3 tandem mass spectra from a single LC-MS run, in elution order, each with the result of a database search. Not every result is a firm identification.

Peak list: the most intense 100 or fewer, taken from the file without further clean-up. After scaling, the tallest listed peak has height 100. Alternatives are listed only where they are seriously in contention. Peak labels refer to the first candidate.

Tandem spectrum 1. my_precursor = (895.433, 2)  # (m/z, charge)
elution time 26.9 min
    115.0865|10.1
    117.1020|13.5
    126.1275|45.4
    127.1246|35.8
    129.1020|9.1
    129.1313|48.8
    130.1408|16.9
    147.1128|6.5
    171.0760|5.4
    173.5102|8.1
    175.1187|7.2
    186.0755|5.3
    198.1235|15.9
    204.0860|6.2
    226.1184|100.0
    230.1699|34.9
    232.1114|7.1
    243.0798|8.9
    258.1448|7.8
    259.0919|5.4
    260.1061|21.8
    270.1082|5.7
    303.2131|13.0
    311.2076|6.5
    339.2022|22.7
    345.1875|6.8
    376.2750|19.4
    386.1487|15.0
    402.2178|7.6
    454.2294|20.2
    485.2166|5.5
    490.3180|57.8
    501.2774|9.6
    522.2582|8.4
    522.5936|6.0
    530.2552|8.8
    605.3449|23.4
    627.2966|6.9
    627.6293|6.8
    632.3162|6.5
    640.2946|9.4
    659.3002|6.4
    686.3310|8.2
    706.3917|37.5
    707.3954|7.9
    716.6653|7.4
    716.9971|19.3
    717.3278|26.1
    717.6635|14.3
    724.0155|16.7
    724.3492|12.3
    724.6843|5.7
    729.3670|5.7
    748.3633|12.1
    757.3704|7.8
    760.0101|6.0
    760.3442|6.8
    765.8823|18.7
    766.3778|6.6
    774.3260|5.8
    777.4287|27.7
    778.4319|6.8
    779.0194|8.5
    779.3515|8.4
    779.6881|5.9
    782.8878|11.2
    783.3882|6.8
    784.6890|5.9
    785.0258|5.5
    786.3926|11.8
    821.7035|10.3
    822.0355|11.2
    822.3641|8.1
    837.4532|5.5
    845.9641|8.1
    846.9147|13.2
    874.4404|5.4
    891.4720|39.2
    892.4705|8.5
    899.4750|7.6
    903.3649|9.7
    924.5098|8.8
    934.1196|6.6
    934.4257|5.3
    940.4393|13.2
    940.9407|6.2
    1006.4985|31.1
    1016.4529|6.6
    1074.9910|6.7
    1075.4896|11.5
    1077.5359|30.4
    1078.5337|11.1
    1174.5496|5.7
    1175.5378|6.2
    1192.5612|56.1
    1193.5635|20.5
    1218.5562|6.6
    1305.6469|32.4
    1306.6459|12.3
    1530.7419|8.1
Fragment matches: 126.13 is reporter ion, 127.12 is reporter ion, 129.13 is reporter ion, 130.14 is reporter ion, 230.17 is tag ion, 232.11 is a2, 260.11 is b2, 339.20 is internal-PQI, 376.28 is y1, 386.15 is internal-C[Carbamidomethyl]PQ, 454.23 is internal-PQID, 485.22 is b4, 490.32 is y2, 605.34 is y3, 640.29 is internal-PQIDAD, 706.39 is y4, 707.40 is y4+i, 757.37 is y12-NH3^2, 765.88 is y12^2, 766.38 is y12^2+i, 777.43 is y5, 778.43 is y5+i, 874.44 is y6-NH3, 891.47 is y6, 892.47 is y6+i, 1006.50 is y7, 1077.54 is y8, 1078.53 is y8+i, 1174.55 is y9-H2O, 1175.54 is y9-NH3, 1192.56 is y9, 1193.56 is y9+i, 1305.65 is y10, 1306.65 is y10+i
Suggested sequence: VC[Carbamidomethyl]PQIDADNATDNK[TMT6plex]
Probability correct: 99%
Competing matches: nothing close

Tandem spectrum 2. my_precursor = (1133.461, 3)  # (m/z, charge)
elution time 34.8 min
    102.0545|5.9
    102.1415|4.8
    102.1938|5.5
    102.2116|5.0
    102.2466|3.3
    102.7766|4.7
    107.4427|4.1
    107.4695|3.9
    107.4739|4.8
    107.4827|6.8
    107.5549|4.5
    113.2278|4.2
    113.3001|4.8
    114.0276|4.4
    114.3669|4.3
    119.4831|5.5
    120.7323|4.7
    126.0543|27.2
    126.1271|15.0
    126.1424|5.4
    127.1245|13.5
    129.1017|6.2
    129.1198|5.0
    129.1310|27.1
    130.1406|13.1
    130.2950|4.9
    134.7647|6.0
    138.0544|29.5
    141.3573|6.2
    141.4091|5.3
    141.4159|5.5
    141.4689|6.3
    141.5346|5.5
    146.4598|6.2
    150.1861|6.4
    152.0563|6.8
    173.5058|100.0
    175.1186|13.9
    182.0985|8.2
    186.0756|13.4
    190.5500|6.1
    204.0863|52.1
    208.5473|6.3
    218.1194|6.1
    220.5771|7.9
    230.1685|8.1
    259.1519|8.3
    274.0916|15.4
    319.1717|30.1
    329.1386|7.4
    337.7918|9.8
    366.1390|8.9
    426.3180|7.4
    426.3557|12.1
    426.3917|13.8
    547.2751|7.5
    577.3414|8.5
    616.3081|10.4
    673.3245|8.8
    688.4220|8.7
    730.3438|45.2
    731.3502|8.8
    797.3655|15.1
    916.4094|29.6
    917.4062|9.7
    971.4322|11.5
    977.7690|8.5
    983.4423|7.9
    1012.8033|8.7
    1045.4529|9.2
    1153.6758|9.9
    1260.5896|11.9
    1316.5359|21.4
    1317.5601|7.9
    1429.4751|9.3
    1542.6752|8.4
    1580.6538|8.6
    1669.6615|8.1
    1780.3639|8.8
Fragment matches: 102.05 is immonium E, 126.13 is reporter ion, 127.12 is reporter ion, 129.13 is reporter ion, 130.14 is reporter ion, 175.12 is y1, 230.17 is tag ion, 319.17 is y3, 616.31 is y6, 673.32 is y7, 730.34 is y8, 731.35 is y8+i, 916.41 is y10, 917.41 is y10+i, 1045.45 is y11
Suggested sequence: [TMT6plex]-AM[Oxidation]DYSSSSEEVESSEDDEEEGEGGPAEGSR at M+2
Probability correct: 60%
Competing matches: another sequence or form (prob. 40%)

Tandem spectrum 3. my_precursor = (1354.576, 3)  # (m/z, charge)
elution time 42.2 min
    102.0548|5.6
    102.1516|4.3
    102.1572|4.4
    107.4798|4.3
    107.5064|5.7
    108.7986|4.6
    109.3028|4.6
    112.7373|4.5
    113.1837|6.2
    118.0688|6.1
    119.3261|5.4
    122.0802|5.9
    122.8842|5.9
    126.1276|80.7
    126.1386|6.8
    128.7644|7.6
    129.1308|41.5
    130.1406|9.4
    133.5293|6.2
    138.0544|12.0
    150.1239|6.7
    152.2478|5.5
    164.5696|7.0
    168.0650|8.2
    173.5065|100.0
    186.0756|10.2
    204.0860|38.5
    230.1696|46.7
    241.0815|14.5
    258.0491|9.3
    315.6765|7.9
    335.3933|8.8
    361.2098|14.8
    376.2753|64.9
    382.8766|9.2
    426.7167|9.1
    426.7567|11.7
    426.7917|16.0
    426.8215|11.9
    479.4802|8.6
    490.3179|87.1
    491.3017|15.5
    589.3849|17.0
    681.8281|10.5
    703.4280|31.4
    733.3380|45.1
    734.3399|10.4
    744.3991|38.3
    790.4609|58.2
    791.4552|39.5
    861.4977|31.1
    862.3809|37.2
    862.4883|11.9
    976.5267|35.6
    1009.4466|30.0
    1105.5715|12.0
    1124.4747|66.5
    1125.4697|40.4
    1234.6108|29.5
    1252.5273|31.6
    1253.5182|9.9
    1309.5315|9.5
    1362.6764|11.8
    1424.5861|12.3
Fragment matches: 102.05 is immonium E, 126.13 is reporter ion, 129.13 is reporter ion, 130.14 is reporter ion, 230.17 is tag ion, 361.21 is b1, 376.28 is y1, 490.32 is y2, 589.38 is y3, 703.43 is y4, 733.34 is b4, 734.34 is b4+i, 790.46 is y5, 861.50 is y6, 862.38 is b5, 976.53 is y7, 1009.45 is b6, 1105.57 is y8, 1124.47 is b7, 1125.47 is b7+i, 1234.61 is y9, 1252.53 is b8
Suggested sequence: [TMT6plex]-MQEDEFDQGNQEQEDNSNAEMEEEN[Deamidated]ASNVNK[TMT6plex]
Probability correct: 95%
Competing matches: nothing close

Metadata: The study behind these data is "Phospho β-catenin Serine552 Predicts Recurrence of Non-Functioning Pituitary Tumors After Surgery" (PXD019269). The analysed material came from Homo sapiens. The digesting enzyme was trypsin. Run on LTQ Orbitrap, fragmented with HCD.